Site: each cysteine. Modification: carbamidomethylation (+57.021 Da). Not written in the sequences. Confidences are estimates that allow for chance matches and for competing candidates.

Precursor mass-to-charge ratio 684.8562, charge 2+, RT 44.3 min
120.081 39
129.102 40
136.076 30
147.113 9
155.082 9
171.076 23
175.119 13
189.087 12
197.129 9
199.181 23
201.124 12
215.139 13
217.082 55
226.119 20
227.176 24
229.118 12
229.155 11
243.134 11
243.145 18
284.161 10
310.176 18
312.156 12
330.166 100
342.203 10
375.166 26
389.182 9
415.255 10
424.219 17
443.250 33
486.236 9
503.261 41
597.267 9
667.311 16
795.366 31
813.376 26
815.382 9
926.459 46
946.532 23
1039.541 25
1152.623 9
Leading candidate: TDLLLEPYNKY
Probability correct: 99%
Close rivals: none close
Mods: none
Chemical formula: C64H97N13O20
Calculated monoisotopic mass: 1367.6973 Da
Share of listed intensity explained: 72%
Taxon: Homo sapiens
Peak identities:
120.081 39 ?
129.102 40 ?
136.076 30 immonium Y
147.113 9 ?
155.082 9 ?
171.076 23 ?
175.119 13 ?
189.087 12 a2
197.129 9 ?
199.181 23 internal-LL-CO
201.124 12 internal-DL-CO
215.139 13 internal-LE-CO
217.082 55 b2
226.119 20 ?
227.176 24 internal-LL
229.118 12 internal-DL
229.155 11 ?
243.134 11 internal-LE
243.145 18 internal-NK
284.161 10 ?
310.176 18 y2
312.156 12 b3-H2O
330.166 100 b3
342.203 10 internal-DLL
375.166 26 internal-PYN
389.182 9 ?
415.255 10 a4
424.219 17 y3
443.250 33 b4
486.236 9 ?
503.261 41 internal-PYNK
597.267 9 ?
667.311 16 y5-NH3
795.366 31 y6-H2O
813.376 26 y6
815.382 9 ?
926.459 46 y7
946.532 23 ?
1039.541 25 y8
1152.623 9 y9

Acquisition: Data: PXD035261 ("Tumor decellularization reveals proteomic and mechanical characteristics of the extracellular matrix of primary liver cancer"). Species sampled: Homo sapiens. The study characterizes the extracellular matrix of primary liver cancers (hepatocellular carcinoma and cholangiocarcinoma) by decellularizing tumor and adjacent liver tissue and profiling the matrix proteome, alongside mechanical testing. Tumor and adjacent non-tumor matrix scaffolds from patients were analyzed by label-free proteomics, some with repeat injections. The protein sample was treated with trypsin for digestion. The instrument was Orbitrap Fusion Lumos, and the fragmentation method was HCD.